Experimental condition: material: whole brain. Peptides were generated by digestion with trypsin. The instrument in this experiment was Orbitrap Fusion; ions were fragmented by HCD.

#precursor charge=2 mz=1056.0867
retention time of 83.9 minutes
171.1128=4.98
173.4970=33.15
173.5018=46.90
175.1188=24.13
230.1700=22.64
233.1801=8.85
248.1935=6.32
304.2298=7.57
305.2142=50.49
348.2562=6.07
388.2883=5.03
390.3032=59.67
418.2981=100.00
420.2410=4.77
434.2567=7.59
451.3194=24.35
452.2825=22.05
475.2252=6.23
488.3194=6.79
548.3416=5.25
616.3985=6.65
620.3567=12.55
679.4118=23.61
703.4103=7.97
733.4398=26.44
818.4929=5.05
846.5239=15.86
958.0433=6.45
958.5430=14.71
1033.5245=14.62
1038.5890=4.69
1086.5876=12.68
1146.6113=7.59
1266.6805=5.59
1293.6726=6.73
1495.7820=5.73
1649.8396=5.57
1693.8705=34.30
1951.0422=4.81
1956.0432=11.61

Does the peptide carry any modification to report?
Yes, report a TMTpro tag on the N-terminus.

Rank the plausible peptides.
[+304.2071]-LPTTTFIGGSENTLSLR - secure, 99%

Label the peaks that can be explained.
int(IG)	171.1128
y1	175.1188
cleaved tag	305.2142
a1	390.3032
b1	418.2981
y4	488.3194
b3	616.3985
y6	703.4103
b5	818.4929
y10	1033.5245
y11	1146.6113
y12	1293.6726
y14	1495.7820
y16	1693.8705
Probable second peptide in the scan: [+304.2071]-DTVLLPQTNFPMK[+304.2071] (2+), giving y1 451.3194, b3 620.3567, y3 679.4118, b4 733.4398, b5 846.5239, y8 1266.6805